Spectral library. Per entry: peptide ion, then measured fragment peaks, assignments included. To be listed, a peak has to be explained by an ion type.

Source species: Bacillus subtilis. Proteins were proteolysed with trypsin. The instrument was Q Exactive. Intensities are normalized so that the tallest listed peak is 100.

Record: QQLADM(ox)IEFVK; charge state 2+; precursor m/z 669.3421
101.071		17 a1
120.081		47 imm(F)
129.102		33 y1-H2O
130.086		25 y1-NH3
147.113		60 y1
157.133		14 internal LA-CO
185.127		9 internal LA
239.114		37 b2-H2O
240.095		100 b2-NH3
246.180		36 y2
257.124		37 b2
277.116		12 internal EF
300.155		8 internal LAD
334.106		12 internal ADM(ox)
352.194		15 b3-H2O
353.180		55 b3-NH3
370.204		9 b3
393.248		37 y3
504.280		12 y4-H2O
522.290		28 y4
538.262		17 b5-H2O
539.242		16 b5-NH3
635.376		20 y5
660.332		78 p-H2O++
686.278		15 b6-NH3
782.405		20 y6
897.444		50 y7
904.474		41 y8-CH4SO
927.425		17 b8-H2O
928.414		9 b8-NH3
968.474		62 y8
1017.558		39 y9-CH4SO
1074.489		17 b9-H2O
1075.479		9 b9-NH3
1081.567		45 y9
Conf.: near certain, 99%

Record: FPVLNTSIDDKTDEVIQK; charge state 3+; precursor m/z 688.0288
101.071		13 imm(Q)
102.055		22 imm(E)
120.081		100 imm(F)
129.102		83 y1-H2O
130.086		28 y1-NH3
147.113		60 y1
169.132		63 internal PV-CO
185.164		18 internal VL-CO
189.087		11 internal TS
197.128		49 internal PV
213.158		6 internal VL
216.096		12 internal NT
217.134		51 a2
228.133		10 internal LN
229.116		10 internal ID
242.148		10 internal IQ
245.128		61 b2
257.159		24 y2-H2O
258.141		33 y2-NH3
275.171		40 y2
310.213		16 internal PVL
344.194		27 b3
388.250		24 y3
457.282		11 b4
487.319		6 y4
538.289		18 y9++
616.365		14 y5
639.006		86 y17+++
672.372		6 b6
731.400		26 y6
746.372		29 y13++
803.394		38 y14++
832.432		42 y7
850.937		20 y15-H2O++
859.950		86 y15++
909.477		51 y16++
958.005		21 y17++
958.481		18 b17++
1075.580		6 y9
1102.544		6 b10
Conf.: near certain, 99%